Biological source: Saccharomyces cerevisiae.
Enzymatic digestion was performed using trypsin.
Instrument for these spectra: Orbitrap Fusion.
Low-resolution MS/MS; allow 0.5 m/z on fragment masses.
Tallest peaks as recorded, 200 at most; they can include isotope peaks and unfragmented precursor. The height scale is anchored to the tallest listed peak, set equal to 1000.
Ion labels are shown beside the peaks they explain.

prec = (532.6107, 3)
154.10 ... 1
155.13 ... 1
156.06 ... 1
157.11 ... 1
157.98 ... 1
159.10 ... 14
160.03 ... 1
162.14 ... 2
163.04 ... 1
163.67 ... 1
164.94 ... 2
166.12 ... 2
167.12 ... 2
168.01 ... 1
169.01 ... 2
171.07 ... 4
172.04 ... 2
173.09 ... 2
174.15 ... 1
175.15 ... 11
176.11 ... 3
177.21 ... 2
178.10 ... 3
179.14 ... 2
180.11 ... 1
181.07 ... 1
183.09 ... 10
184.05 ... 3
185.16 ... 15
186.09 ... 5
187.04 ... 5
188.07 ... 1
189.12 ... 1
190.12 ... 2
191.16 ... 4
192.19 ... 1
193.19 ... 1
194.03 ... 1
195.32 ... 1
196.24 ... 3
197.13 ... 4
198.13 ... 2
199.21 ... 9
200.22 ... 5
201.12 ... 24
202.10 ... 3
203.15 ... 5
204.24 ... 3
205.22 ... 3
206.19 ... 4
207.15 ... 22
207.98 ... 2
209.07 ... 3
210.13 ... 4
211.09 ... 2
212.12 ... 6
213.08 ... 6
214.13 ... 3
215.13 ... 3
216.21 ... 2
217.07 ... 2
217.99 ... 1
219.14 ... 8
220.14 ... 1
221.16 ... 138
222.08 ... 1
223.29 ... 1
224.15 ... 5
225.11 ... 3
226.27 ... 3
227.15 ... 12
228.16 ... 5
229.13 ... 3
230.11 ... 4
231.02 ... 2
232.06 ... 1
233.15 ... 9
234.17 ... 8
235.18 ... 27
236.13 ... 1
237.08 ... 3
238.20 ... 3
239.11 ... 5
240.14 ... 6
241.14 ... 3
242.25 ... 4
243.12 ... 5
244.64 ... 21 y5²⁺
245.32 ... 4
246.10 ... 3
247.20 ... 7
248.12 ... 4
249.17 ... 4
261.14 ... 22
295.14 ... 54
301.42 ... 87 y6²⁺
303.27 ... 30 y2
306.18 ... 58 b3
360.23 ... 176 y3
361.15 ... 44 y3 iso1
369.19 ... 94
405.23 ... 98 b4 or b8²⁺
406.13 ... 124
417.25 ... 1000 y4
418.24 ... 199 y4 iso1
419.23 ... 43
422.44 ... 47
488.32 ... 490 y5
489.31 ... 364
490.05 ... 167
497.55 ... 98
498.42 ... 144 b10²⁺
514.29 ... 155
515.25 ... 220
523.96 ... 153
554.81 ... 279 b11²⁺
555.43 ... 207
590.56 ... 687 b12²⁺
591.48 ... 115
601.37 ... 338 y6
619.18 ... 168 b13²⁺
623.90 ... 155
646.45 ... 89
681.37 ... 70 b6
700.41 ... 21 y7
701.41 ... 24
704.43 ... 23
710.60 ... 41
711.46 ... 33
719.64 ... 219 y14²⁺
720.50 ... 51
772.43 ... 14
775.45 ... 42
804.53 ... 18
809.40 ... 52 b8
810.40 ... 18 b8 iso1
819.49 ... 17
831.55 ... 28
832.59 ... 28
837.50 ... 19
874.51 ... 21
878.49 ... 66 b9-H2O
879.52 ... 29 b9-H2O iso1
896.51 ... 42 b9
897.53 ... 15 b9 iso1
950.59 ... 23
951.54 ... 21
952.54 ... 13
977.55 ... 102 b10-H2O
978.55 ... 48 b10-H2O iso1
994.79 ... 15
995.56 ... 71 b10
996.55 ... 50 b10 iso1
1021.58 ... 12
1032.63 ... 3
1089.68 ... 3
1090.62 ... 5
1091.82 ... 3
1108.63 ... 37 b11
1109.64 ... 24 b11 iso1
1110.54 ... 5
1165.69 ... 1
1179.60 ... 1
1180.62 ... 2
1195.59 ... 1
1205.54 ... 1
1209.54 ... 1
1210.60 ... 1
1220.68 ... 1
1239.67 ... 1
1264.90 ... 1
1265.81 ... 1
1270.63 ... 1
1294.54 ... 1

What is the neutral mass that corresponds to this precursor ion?
(m/z − 1.00728) × 3 = 1594.810 Da.

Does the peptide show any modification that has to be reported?
No modification to report.

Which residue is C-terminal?
R, that is, arginine.

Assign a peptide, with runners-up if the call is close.
SAFVEFGASVIAGGQR (99%)

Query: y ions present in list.
y2, y3, y4, y5, y6, y7 and y14.

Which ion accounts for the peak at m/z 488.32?
The peak at m/z 488.32 is assigned to y5, which represents the last 5 residues (AGGQR), charge 1+.